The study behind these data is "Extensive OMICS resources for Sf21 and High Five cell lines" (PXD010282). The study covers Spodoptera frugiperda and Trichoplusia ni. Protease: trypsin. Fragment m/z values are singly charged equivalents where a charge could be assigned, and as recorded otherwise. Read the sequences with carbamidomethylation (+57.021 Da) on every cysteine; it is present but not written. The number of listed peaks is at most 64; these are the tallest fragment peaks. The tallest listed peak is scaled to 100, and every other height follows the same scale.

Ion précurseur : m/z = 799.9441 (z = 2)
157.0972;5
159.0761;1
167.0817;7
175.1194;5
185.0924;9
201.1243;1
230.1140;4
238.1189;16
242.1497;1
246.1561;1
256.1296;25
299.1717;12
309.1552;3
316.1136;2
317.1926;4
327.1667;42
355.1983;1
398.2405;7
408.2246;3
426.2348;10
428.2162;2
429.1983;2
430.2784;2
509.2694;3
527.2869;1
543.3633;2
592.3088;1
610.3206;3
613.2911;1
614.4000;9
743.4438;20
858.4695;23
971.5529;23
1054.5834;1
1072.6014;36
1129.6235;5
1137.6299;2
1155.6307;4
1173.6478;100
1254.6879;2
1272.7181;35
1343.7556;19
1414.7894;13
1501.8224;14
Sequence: PSAAVTTIDEALIAAR (confidence 99%)
Formula: C69H119N19O24
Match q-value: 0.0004
Precursor neutral mass: 1597.874 Da
Specificity: one end was not made by the enzyme
Marked peaks: 175.1194 is y(1) +R | 246.1561 is y(2) +A | 317.1926 is y(3) +A | 430.2784 is y(4) +I | 543.3633 is y(5) +L | 614.4000 is y(6) +A | 743.4438 is y(7) +E | 858.4695 is y(8) +D | 971.5529 is y(9) +I | 1072.6014 is y(10) +T | 1173.6478 is y(11) +T | 1272.7181 is y(12) +V | 1343.7556 is y(13) +A | 1414.7894 is y(14) +A | 1501.8224 is y(15) +S | 185.0924 is b(2) +PS | 256.1296 is b(3) +A | 327.1667 is b(4) +A | 426.2348 is b(5) +V | 527.2869 is b(6) +T | 1054.5834 is y(10)-H2O | 1155.6307 is y(11)-H2O | 167.0817 is b(2)-H2O | 238.1189 is b(3)-H2O | 309.1552 is b(4)-H2O | 408.2246 is b(5)-H2O | 509.2694 is b(6)-H2O | 610.3206 is b(7)-H2O | 157.0972 is a(2) | 299.1717 is a(4) | 398.2405 is a(5) | 159.0761 is internal-SA | 201.1243 is internal-VT | 230.1140 is internal-SAA | 242.1497 is internal-AAV | 316.1136 is internal-DEA | 429.1983 is internal-IDEA